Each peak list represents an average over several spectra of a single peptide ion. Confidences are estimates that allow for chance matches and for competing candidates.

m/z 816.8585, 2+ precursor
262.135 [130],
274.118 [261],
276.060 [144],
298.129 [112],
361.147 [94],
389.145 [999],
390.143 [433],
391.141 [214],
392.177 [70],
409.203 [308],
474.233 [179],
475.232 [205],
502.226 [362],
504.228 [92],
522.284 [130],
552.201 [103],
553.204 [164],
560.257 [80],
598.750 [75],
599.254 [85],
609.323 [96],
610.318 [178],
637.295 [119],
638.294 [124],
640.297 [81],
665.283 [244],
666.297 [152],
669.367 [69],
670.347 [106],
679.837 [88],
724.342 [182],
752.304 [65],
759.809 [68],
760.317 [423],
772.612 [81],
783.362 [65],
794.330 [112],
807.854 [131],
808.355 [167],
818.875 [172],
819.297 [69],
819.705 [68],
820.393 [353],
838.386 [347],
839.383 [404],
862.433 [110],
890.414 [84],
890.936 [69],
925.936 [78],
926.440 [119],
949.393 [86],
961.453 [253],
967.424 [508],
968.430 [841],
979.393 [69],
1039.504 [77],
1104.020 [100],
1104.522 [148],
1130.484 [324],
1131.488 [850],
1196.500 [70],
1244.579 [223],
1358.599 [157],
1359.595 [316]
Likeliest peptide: LC(cam)DLYEN(deam)DSIFDK
Confidence: very strong, 99%
Modified residues: carbamidomethylation on C2 and deamidation on N7; Calculated monoisotopic mass: 1631.7025 Da; Explained intensity: 61%; Order not fixed by the main ion series: D12-K13
Matched peaks: 262.14 is y2, 274.12 is b2, 276.06 is int. C(cam)D, 361.15 is a3, 389.15 is b3, 390.14 is b3 M+1, 391.14 is b3 M+2, 392.18 is y3-NH3, 409.20 is y3, 474.23 is a4, 502.23 is b4, 522.28 is y4, 552.20 is int. C(cam)DLY, 609.32 is y5, 637.30 is a5, 665.28 is b5, 666.30 is b5 M+1, 724.34 is y6, 760.32 is y12++, 794.33 is b6, 807.85 is precursor-H2O++, 808.36 is precursor-NH3++, 839.38 is y7, 968.43 is y8, 1131.49 is y9, 1244.58 is y10, 1359.60 is y11

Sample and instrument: The analysed material came from Zea mays. Fragmentation: CID.